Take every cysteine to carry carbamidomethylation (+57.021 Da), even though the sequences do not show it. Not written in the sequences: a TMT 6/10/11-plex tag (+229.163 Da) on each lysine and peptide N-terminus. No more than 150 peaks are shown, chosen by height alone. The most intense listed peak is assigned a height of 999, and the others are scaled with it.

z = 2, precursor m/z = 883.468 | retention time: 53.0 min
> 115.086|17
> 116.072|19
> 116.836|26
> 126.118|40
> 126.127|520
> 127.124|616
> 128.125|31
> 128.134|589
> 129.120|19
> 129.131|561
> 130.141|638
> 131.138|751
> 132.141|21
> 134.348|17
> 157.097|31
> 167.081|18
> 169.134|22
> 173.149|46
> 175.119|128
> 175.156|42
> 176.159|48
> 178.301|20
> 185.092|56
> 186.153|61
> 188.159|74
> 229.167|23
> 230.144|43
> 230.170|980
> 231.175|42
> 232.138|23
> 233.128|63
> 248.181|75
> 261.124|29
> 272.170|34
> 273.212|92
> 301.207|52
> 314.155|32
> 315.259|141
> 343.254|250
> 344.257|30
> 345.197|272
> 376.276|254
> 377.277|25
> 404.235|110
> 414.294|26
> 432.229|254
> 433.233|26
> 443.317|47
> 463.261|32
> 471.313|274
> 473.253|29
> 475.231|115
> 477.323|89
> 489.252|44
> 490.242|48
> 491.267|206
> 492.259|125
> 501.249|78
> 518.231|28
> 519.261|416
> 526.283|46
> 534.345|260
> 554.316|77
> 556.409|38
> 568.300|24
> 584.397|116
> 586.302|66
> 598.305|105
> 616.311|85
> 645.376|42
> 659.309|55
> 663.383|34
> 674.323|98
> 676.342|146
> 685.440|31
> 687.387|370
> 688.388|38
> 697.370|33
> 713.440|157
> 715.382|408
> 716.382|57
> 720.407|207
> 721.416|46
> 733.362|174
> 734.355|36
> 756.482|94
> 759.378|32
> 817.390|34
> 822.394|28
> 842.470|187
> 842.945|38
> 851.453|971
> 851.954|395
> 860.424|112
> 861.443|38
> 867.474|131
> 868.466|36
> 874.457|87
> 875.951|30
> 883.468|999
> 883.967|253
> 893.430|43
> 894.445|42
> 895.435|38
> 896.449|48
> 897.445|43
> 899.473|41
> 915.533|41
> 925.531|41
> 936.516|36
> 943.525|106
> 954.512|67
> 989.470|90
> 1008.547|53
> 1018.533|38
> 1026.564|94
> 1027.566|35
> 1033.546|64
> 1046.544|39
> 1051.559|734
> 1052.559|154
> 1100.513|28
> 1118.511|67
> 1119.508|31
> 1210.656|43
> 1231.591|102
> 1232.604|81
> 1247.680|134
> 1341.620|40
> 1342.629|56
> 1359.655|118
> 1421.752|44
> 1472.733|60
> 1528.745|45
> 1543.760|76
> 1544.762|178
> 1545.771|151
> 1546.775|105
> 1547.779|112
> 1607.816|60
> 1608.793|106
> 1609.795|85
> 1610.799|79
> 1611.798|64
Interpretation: DSSPVPSFGEGTK
Confidence: firm, 99%
Molecular formula: C72[13C]8H126N16[15N]2O26 | Share of listed intensity explained: 59% | Backbone bonds with an ion: 12 of 12 | From protein: Family with sequence similarity 98, member C (Fam98c, E9PYD1) | Location: 127-139 | Organism: Mus musculus | Stretches of unproven order: none
Explained peaks: 126.118 = reporter ion | 126.127 = reporter ion | 127.124 = reporter ion | 128.125 = reporter ion | 128.134 = reporter ion | 129.131 = reporter ion | 130.141 = reporter ion | 131.138 = reporter ion | 132.141 = reporter ion M+1 | 230.170 = intact tag | 231.175 = intact tag M+1 | 345.197 = b1 | 376.276 = y1 | 377.277 = y1 M+1 | 404.235 = a2 | 432.229 = b2 | 433.233 = b2 M+1 | 477.323 = y2 | 491.267 = a3 | 501.249 = b3-H2O | 519.261 = b3 | 526.283 = y8++ | 534.345 = y3 | 598.305 = b4-H2O | 616.311 = b4 | 645.376 = y4-H2O | 663.383 = y4 | 687.387 = a5 | 688.388 = a5 M+1 | 697.370 = b5-H2O | 715.382 = b5 | 716.382 = b5 M+1 | 720.407 = y5 | 721.416 = y5 M+1 | 867.474 = y6 | 874.457 = p-H2O++ | 883.468 = p++ | 883.967 = p++ M+1 | 899.473 = b7 | 954.512 = y7 | 1018.533 = a8 | 1033.546 = y8-H2O | 1046.544 = b8 | 1051.559 = y8 | 1052.559 = y8 M+1 | 1247.680 = y10 | 1421.752 = y12

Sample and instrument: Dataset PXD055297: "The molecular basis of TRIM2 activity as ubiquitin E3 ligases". The study covers Homo sapiens and Mus musculus. Sample details: method: TMT isobaric labelling, high pH reversed-phase fractionation, nanoLC-MS/MS DDA; fraction: fraction 10. Digestion of the proteins employed trypsin. Method used for fragmentation: HCD.